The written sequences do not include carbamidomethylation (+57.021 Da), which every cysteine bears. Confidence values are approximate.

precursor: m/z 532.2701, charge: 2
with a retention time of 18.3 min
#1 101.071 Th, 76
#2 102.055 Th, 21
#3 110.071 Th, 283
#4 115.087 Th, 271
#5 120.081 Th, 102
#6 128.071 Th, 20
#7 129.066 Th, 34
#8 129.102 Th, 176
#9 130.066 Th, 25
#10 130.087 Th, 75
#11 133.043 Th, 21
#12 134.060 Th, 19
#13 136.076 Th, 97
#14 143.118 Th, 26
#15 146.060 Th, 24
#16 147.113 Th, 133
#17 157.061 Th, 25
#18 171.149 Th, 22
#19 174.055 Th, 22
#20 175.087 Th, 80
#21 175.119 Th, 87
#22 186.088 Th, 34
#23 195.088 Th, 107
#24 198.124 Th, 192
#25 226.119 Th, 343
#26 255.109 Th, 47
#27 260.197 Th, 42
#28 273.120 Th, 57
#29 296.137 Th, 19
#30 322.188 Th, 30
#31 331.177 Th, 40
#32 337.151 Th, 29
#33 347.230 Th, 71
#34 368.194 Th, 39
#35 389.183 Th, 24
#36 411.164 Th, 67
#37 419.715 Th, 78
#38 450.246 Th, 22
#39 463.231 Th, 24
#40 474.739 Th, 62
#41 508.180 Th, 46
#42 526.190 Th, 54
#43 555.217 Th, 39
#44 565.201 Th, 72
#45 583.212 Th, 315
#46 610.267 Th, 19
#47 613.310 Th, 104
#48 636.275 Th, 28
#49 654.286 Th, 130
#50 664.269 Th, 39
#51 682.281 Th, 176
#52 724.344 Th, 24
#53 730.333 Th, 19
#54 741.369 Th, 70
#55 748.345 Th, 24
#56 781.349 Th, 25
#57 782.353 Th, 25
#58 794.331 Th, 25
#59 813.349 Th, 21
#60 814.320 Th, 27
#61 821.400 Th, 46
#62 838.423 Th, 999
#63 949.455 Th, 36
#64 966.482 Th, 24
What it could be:
* PQPQYQFR 0.99
Modifications: none | Theoretical neutral mass: 1062.5247 Da | Precursor error: +0.9 ppm | Share of listed intensity explained: 44% | Backbone bonds with an ion: 7 of 7 | Precursor neutral mass: 1062.526 Da | Specificity: one end was not made by the enzyme | Order taken from the database: none
Fragment annotation: y6 = 838.423, b2 = 226.119, a2 = 198.124, y4 = 613.310, immonium F = 120.081, immonium Y = 136.076, y1 = 175.119, y6++ = 419.715, immonium Q = 101.071, y5 = 741.369, y6-NH3 = 821.400, y7-NH3 = 949.455, y2 = 322.188, internal-PQY = 389.183, y7 = 966.482, b6-H2O = 724.344, y3 = 450.246

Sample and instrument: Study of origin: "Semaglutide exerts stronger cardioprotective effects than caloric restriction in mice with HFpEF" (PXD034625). The biological material was derived from Mus musculus. Conditions of this sample: material: blood plasma. Proteins were cut into peptides with trypsin. Fragmentation = HCD.